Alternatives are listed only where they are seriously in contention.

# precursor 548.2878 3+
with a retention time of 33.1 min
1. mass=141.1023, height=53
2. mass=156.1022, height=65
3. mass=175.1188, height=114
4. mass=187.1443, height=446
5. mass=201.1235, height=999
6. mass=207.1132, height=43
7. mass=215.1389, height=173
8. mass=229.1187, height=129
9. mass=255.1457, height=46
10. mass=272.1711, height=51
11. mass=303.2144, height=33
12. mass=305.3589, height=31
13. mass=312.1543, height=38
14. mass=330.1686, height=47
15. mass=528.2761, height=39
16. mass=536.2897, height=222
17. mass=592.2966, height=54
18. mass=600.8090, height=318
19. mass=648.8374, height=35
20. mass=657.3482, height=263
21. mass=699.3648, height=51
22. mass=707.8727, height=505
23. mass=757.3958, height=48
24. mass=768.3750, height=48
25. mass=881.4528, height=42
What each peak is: 175.1188 [y1], 272.1711 [y2], 757.3958 [y6], 536.2897 [y9(2+)], 600.8090 [y10(2+)], 657.3482 [y11(2+)], 707.8727 [y12(2+)], 229.1187 [b2], 330.1686 [b3], 255.1457 [y2-NH3], 592.2966 [y10-NH3(2+)], 648.8374 [y11-NH3(2+)], 699.3648 [y12-NH3(2+)], 312.1543 [b3-H2O], 201.1235 [a2], 187.1443 [internal IT-CO], 215.1389 [internal IT]
Possible identities:
#1 DITLEASRENNKPR (prob. 99%)
Modified residues: none | Calculated monoisotopic mass: 1641.8434 Da | Mass error: -1.1 ppm | Explained intensity: 91% | Bonds covered: 7 of 13

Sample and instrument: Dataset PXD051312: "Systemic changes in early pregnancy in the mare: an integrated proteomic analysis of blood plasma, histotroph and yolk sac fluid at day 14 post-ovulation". Sample species: Equus caballus. Protease for the digest: trypsin. Ions fragmented via HCD.